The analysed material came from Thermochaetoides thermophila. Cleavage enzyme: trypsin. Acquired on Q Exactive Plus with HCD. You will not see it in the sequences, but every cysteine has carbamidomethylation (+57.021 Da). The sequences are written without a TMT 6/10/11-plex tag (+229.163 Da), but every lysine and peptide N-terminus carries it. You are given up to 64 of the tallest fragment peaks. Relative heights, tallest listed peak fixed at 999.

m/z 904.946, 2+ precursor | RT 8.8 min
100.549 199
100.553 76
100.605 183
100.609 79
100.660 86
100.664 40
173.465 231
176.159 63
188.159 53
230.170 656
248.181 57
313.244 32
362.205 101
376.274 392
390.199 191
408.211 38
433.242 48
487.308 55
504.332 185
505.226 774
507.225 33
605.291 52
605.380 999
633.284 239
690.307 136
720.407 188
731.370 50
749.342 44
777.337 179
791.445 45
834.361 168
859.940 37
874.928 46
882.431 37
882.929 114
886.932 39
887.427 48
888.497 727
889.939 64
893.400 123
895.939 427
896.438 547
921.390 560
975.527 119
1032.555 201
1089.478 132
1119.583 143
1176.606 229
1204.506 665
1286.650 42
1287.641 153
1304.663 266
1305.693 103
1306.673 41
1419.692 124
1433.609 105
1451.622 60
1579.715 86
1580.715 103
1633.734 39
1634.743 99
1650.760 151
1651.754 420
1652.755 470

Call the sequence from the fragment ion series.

Given a precursor m/z of 904.946 and a charge of 2+, the neutral mass equals 1807.877 Da.

The y ions, taken from the C-terminus, build up from water plus a proton (19.018):
y1 376.274: +357.256 = K(+229.16)
y2 504.332: +128.058 = Q
y3 605.380: +101.048 = T
y4 720.407: +115.027 = D
y5 791.445: +71.038 = A
y6 888.497: +97.052 = P
y7 975.527: +87.030 = S
y8 1032.555: +57.028 = G
y9 1119.583: +87.028 = S
y10 1176.606: +57.023 = G
y11 1304.663: +128.057 = Q
y12 1419.692: +115.029 = D
Delta mass, final y ion to intact peptide (MH+): 389.19 = C(+57.02) with the terminal +229.16

b ladder, read from the N-terminal end, beginning with a proton (1.007):
b1 390.199: +389.192 = C(+57.02) with the terminal +229.16
b2 505.226: +115.027 = D
b3 633.284: +128.058 = Q
b4 690.307: +57.023 = G
b5 777.337: +87.030 = S
b6 834.361: +57.024 = G
b7 921.390: +87.029 = S
b9 1089.478: +168.088 = a gap, perhaps A + P
b10 1204.506: +115.028 = D
b12 1433.609: +229.103 = a gap, perhaps Q + T
What is left from the last b ion to MH+ less water: 357.27 = K(+229.16)

The matching peptide is CDQGSGSPADTQK; 1807.878 Da is its calculated mass.

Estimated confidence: 99%
Assigned peaks: {"y1": 376.274, "y2": 504.332, "y3": 605.380, "y4": 720.407, "y5": 791.445, "y6": 888.497, "y7": 975.527, "y8": 1032.555, "y9": 1119.583, "y10": 1176.606, "y11": 1304.663, "y12": 1419.692, "b1": 390.199, "b2": 505.226, "b3": 633.284, "b4": 690.307, "b5": 777.337, "b6": 834.361, "b7": 921.390, "b9": 1089.478, "b10": 1204.506, "b12": 1433.609, "y2-NH3": 487.308, "y11-H2O": 1286.650, "y11-NH3": 1287.641, "a1": 362.205, "a3": 605.291, "a5": 749.342, "a7": 893.400, "prec-H2O²⁺": 895.939, "prec-NH3²⁺": 896.438, "cleaved tag": 230.170}